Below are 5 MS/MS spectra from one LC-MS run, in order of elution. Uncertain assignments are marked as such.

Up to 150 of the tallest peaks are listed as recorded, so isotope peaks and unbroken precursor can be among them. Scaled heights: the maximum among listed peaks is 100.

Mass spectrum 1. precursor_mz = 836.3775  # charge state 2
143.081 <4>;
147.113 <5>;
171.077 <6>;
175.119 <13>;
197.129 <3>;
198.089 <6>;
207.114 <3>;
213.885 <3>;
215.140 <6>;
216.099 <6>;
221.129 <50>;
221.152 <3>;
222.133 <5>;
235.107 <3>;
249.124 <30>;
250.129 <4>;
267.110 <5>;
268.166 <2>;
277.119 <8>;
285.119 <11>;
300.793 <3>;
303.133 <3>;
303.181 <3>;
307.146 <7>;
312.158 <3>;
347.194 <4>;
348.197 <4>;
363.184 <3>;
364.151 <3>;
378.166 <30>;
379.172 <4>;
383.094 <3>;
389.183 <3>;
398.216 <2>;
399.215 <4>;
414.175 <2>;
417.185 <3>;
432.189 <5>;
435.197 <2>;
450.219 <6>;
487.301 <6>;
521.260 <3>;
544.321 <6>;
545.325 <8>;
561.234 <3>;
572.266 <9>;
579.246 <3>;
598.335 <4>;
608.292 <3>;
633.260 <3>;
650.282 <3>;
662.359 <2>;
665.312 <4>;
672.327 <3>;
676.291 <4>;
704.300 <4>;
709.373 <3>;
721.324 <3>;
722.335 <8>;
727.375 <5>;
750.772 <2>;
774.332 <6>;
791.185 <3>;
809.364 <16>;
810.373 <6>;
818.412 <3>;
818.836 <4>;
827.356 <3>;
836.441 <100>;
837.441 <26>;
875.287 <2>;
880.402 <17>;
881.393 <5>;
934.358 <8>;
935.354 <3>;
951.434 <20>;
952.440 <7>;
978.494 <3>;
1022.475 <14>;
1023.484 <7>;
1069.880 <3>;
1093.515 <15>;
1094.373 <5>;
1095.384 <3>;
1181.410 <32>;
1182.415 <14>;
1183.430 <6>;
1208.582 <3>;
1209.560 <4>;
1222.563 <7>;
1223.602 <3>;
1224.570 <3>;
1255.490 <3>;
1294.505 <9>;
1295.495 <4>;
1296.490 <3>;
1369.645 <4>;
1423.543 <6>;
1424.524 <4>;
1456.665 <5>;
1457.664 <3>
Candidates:
- (cam)-GTSFEAAAASGGSASSEK - 45%
- none of these - 55%
Peak identities: 147.113 y1; 198.089 b2-H2O; 216.099 b2; 285.119 b3-H2O; 303.133 b3; 363.184 y3; 364.151 int(SFE); 432.189 b4-H2O; 450.219 y4; 521.260 y5; 561.234 b5-H2O; 579.246 b5; 608.292 y6; 650.282 b6; 665.312 y7; 721.324 b7; 722.335 y8; 774.332 b8-H2O; 809.364 y9; 810.373 y9 iso1; 880.402 y10; 951.434 y11; 952.440 y11 iso1; 1022.475 y12; 1023.484 y12 iso1; 1093.515 y13; 1222.563 y14; 1369.645 y15; 1456.665 y16; 1457.664 y16 iso1

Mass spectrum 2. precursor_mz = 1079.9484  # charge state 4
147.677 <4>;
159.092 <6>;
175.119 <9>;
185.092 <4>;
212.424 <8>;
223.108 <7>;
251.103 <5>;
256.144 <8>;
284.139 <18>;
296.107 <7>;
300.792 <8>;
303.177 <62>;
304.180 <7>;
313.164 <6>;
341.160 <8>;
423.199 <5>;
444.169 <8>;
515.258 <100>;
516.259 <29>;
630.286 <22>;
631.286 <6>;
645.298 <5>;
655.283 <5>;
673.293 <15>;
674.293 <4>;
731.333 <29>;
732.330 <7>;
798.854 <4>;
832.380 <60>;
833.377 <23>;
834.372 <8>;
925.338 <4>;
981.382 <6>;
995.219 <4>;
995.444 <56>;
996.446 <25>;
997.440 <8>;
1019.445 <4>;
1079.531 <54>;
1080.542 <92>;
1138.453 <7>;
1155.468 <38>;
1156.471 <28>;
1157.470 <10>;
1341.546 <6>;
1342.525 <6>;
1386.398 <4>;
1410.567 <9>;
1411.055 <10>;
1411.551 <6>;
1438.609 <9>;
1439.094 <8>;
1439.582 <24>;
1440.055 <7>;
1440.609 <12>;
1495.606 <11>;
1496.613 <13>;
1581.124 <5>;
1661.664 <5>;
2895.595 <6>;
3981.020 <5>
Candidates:
- YSPSTHPSEGLEENYC(cam)RNPDNDEQGPWC(cam)YTTDPDQR as its M+2 isotope - 35%
- YSPSTHPSEGLEENYC(cam)RNPDN(deam)DEQGPWC(cam)YTTDPDQR as its M+1 isotope - 15%
- YSPSTHPSEGLEENYC(cam)RN(deam)PDNDEQGPWC(cam)YTTDPDQR as its M+1 isotope - 15%
- YSPSTHPSEGLEEN(deam)YC(cam)RNPDNDEQGPWC(cam)YTTDPDQR as its M+1 isotope - 15%
- none of these - 20%
A deamidated peptide is hard to tell from a heavier isotope of the unmodified one.
From protein: Plasminogen (Plg, Q01177)
Peak identities, assuming the first: 159.092 Imm-W; 175.119 y1; 185.092 int(SP); 223.108 a2; 251.103 b2; 256.144 int(PW-CO); 284.139 int(PW); 303.177 y2; 304.180 y2 iso1; 341.160 int(GPW); 423.199 int(PSTH); 444.169 int(PWC(cam)); 515.258 y4; 516.259 y4 iso1; 630.286 y5; 631.286 y5 iso1; 645.298 a6; 655.283 b6-H2O; 673.293 b6; 674.293 b6 iso1; 731.333 y6; 732.330 y6 iso1; 832.380 y7; 833.377 y7 iso1; 995.444 y8; 996.446 y8 iso1; 997.440 y8 iso2; 1138.453 y9-NH3; 1155.468 y9; 1156.471 y9 iso1; 1157.470 y9 iso2; 1341.546 y10; 1410.567 b24^2; 1438.609 y11

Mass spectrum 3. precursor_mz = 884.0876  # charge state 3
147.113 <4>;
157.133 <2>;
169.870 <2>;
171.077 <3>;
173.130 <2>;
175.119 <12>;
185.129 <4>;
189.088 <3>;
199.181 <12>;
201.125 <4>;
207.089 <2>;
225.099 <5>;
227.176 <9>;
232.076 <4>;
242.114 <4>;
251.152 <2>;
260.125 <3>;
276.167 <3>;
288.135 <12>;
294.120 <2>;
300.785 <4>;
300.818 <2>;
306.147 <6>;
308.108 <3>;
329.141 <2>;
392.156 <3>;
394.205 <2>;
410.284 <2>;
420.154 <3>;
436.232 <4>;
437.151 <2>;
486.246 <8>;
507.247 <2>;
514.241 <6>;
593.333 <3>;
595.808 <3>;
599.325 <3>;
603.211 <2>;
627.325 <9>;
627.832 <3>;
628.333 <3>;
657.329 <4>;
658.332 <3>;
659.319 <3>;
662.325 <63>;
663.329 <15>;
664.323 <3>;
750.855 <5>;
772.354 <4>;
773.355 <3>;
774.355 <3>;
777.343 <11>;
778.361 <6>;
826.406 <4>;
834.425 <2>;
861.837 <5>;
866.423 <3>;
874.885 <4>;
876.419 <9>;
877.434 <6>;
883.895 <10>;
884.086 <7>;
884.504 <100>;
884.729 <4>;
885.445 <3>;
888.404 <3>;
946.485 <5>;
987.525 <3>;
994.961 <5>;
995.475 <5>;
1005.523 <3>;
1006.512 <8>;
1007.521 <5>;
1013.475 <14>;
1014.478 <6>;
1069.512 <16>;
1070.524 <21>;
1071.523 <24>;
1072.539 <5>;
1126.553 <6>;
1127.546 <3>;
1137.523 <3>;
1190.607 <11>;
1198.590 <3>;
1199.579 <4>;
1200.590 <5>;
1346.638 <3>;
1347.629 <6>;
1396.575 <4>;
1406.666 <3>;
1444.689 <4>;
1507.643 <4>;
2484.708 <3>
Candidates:
- GTFAHLS(fo)ELHC(cam)DKLHVDPENFR - 80%
- none of these - 20%
Peak identities: 175.119 y1; 288.135 b3-H2O; 306.147 b3; 436.232 y3; 486.246 a5; 507.247 y8^2; 514.241 b5; 599.325 a6; 627.325 b6; 628.333 b6 iso1; 662.325 y5; 663.329 y5 iso1; 777.343 y6; 876.419 y7; 884.086 p^3; 994.961 b17^2; 995.475 y8-H2O; 1013.475 y8; 1014.478 y8 iso1; 1126.553 y9; 1127.546 y9 iso1; 1137.523 y18^2; 1396.575 b12; 1507.643 b13-NH3

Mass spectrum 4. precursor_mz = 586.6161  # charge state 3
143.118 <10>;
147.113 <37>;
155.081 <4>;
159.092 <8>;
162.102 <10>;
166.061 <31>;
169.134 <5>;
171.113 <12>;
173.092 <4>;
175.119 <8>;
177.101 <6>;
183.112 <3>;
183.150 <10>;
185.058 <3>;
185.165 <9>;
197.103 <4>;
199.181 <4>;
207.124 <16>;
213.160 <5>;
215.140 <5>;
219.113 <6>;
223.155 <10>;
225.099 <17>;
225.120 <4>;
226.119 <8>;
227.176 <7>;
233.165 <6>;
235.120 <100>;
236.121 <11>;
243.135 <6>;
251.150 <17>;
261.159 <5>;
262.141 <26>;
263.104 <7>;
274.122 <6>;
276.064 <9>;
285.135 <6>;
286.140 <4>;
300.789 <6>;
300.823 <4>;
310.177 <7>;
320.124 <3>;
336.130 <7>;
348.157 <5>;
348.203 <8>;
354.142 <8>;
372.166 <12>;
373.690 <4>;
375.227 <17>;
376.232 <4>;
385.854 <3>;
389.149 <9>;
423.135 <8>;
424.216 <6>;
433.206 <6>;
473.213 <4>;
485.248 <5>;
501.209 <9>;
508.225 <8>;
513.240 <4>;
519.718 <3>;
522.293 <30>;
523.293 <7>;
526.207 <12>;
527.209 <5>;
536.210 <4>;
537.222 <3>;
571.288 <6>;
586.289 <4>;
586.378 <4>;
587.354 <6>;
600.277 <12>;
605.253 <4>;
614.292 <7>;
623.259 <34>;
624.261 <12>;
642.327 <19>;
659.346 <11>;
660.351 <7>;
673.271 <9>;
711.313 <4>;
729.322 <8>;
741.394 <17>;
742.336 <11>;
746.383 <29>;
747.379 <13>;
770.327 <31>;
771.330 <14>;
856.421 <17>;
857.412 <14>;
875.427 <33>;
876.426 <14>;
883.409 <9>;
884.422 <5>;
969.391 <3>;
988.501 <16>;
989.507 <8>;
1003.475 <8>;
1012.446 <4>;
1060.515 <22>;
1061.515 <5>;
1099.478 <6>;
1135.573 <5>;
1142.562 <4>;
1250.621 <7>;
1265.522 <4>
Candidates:
- PHLC(cam)DFLESHFLDK - 99%
Calculated mass: 1756.8243 Da
Precursor error: +1.2 ppm
Intensity explained: 67%
Termini: one end was not made by the enzyme
Peak identities: 147.113 y1; 197.103 int(SH-CO); 207.124 a2; 215.140 int(LE-CO); 223.155 int(HL-CO); 225.099 int(SH); 233.165 int(FL-CO); 235.120 b2; 236.121 b2 iso1; 243.135 int(LE); 251.150 int(HL); 261.159 int(FL); 262.141 y2; 263.104 int(DF); 274.122 int(LC(cam)); 276.064 int(C(cam)D); 285.135 int(HF); 336.130 int(ESH-H2O); 348.203 b3; 354.142 int(ESH); 372.166 int(SHF); 373.690 y6^2; 375.227 y3; 376.232 y3 iso1; 389.149 int(LC(cam)D); 423.135 int(C(cam)DF); 433.206 b7-H2O^2; 485.248 int(SHFL); 501.209 int(ESHF); 508.225 b4; 513.240 int(HFLD); 522.293 y4; 523.293 y4 iso1; 526.207 int(HLC(cam)D); 527.209 int(HLC(cam)D) iso1; 605.253 b5-H2O; 623.259 b5; 624.261 b5 iso1; 642.327 y5-NH3; 659.346 y5; 660.351 y5 iso1; 742.336 a6; 746.383 y6; 770.327 b6; 771.330 b6 iso1; 857.412 y7-H2O; 875.427 y7; 876.426 y7 iso1; 883.409 b7; 988.501 y8; 989.507 y8 iso1; 1012.446 b8; 1099.478 b9; 1135.573 y9; 1250.621 y10

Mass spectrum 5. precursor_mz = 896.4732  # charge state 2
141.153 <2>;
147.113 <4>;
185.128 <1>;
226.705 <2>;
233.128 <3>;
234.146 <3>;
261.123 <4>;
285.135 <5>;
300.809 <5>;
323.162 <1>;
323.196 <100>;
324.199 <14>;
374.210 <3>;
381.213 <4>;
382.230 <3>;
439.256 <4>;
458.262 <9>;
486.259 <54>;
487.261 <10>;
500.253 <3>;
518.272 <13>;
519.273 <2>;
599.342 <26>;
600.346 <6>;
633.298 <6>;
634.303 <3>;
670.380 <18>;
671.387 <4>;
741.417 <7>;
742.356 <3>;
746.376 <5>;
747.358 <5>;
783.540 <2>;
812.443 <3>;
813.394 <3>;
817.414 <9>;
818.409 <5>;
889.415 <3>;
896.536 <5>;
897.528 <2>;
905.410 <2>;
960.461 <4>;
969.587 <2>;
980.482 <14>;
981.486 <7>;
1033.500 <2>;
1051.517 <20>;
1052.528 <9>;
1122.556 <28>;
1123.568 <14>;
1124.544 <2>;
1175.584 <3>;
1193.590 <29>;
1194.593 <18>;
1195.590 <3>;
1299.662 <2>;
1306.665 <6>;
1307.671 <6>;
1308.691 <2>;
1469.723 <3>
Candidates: none found

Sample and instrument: Material from Rattus norvegicus was analysed. The sample: strain: Sprague-Dawley; material: liver; treatment: disulfiram; dose: 100 mg/kg body weight; medium: standard diet; time: 12 weeks. Digestion enzyme: trypsin. Instrument: Q Exactive, HCD.